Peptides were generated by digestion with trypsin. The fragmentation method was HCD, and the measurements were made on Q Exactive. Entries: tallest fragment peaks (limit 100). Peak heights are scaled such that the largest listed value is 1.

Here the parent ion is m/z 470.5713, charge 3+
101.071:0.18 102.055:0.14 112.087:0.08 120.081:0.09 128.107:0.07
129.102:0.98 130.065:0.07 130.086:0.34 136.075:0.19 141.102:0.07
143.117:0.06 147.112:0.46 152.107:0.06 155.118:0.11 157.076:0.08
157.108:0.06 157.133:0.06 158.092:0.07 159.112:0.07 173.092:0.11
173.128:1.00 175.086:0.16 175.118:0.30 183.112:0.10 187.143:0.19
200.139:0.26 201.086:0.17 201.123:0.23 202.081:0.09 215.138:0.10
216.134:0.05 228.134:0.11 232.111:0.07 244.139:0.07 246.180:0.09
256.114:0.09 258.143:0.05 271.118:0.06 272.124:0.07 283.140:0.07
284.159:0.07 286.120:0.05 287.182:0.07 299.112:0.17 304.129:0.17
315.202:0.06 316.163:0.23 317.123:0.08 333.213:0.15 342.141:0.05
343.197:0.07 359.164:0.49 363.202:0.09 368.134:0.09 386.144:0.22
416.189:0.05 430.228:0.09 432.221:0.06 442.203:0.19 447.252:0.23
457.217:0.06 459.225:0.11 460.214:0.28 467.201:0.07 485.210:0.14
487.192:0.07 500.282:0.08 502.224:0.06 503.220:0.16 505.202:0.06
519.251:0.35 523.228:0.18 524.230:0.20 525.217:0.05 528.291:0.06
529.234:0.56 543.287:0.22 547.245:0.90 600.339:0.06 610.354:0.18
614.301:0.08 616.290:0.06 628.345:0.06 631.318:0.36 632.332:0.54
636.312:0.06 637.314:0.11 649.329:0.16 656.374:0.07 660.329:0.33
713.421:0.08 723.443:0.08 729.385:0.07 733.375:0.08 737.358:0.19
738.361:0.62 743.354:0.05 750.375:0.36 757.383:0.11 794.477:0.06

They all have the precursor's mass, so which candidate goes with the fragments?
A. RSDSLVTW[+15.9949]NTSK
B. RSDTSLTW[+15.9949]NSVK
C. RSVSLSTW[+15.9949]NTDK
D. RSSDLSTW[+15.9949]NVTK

B

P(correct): 90%
Fragment matches: 112.087: Imm-R-17, 129.102: y(1)-18, 130.086: y(1)-17, 147.112: y(1), 244.139: b(2), 246.180: y(2), 315.202: y(3)-18, 316.163: y(5)-18^2+, 333.213: y(3), 342.141: b(3)-17, 359.164: b(3), 430.228: y(4)-17, 432.221: a(4), 442.203: b(4)-18, 447.252: y(4), 460.214: b(4), 503.220: internal W[+15.9949]NSV, 505.202: internal TW[+15.9949]NS, 519.251: a(5), 529.234: b(5)-18, 547.245: b(5), 631.318: y(5)-18, 632.332: a(6), 649.329: y(5), 660.329: b(6), 750.375: y(6)